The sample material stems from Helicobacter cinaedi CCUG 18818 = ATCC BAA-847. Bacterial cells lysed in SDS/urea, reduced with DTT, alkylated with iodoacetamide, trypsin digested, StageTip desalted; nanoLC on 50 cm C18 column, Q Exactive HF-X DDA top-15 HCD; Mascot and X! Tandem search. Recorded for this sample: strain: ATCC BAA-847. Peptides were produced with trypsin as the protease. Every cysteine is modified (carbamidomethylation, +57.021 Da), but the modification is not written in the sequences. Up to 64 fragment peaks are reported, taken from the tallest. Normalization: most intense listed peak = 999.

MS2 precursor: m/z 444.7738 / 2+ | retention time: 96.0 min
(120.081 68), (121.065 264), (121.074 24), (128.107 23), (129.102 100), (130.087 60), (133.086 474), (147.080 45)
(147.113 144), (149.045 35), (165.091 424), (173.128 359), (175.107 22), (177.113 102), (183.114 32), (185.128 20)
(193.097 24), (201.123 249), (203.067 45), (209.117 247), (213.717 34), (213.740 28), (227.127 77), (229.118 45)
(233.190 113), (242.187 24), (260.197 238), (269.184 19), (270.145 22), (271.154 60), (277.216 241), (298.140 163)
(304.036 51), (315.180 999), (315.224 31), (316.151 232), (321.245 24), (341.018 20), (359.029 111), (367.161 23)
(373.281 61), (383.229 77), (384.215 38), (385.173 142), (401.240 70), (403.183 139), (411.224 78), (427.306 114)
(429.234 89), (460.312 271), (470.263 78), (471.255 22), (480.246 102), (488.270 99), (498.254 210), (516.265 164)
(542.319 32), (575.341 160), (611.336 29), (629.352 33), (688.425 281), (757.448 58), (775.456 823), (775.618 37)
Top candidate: ISLDSLIK (0.99)
Theoretical neutral mass: 887.5328 Da
Precursor error: +0.3 ppm
Explained intensity: 49%
Bonds covered: 7 of 7
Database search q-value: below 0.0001
Source protein: AAA family ATPase (HCBAA847_1706, A0AAI8QGR6)
Position in protein: 302-309
Protein's organism: Helicobacter cinaedi
Order not shown by the fragments: none
Explained peaks:
129.102  y1-H2O
130.087  y1-NH3
147.113  y1
173.128  a2
183.114  b2-H2O
201.123  b2
242.187  y2-H2O
260.197  y2
298.140  int SLD-H2O
316.151  int SLD
373.281  y3
401.240  a4
403.183  int SLDS
411.224  b4-H2O
429.234  b4
460.312  y4
488.270  a5
498.254  b5-H2O
516.265  b5
575.341  y5
611.336  b6-H2O
629.352  b6
688.425  y6
757.448  y7-H2O
775.456  y7